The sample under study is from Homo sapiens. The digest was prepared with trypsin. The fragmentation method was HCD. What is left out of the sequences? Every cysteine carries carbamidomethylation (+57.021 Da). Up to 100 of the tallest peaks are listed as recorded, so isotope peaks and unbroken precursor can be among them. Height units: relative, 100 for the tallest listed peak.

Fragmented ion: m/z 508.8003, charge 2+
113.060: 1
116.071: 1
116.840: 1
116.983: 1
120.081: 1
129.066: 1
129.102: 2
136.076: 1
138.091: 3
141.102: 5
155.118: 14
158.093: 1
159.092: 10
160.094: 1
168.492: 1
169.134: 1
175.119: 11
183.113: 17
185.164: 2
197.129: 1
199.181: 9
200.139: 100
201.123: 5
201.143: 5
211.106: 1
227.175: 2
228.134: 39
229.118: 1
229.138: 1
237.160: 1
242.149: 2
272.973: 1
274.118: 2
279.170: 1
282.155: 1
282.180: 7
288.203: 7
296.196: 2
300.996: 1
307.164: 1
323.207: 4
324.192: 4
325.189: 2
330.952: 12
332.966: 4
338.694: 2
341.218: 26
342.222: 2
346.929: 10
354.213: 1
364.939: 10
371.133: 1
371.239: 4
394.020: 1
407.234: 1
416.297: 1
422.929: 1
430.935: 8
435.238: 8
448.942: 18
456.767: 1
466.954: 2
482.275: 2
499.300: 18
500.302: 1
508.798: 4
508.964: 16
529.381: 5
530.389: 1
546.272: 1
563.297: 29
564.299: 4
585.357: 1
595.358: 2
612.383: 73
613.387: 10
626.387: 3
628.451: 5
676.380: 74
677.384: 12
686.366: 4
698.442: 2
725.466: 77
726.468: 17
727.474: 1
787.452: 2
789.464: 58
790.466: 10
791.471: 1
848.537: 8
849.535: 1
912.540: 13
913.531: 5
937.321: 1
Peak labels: 175.119 y1; 288.203 y2; 435.238 y3; 563.297 y4; 282.155 y4++; 676.380 y5; 338.694 y5++; 789.464 y6; 228.134 b2; 341.218 b3; 158.093 y1-NH3; 371.239 y3-CH4SO; 499.300 y4-CH4SO; 546.272 y4-NH3; 612.383 y5-CH4SO; 725.466 y6-CH4SO; 211.106 b2-NH3; 323.207 b3-H2O; 324.192 b3-NH3; 200.139 a2; 508.798 precursor++; 199.181 internal-LI-CO; 227.175 internal-LI; 242.149 internal-LQ; 201.143 a2 isotope; 229.138 b2 isotope; 342.222 b3 isotope; 500.302 y4-CH4SO isotope; 564.299 y4 isotope; 613.387 y5-CH4SO isotope; 677.384 y5 isotope; 726.468 y6-CH4SO isotope; 727.474 y6-CH4SO 2nd isotope; 790.466 y6 isotope; 791.471 y6 2nd isotope
Plausible peptides:
1. NLILQM[Oxidation]LR (almost certain, 99%)
Chemical formula: C44H81N13O12S; Calculated mass: 1015.5848 Da; Mass error: +1.2 ppm; Organism: Homo sapiens; Precursor neutral mass: 1015.586 Da; Order taken from the database: N1-L2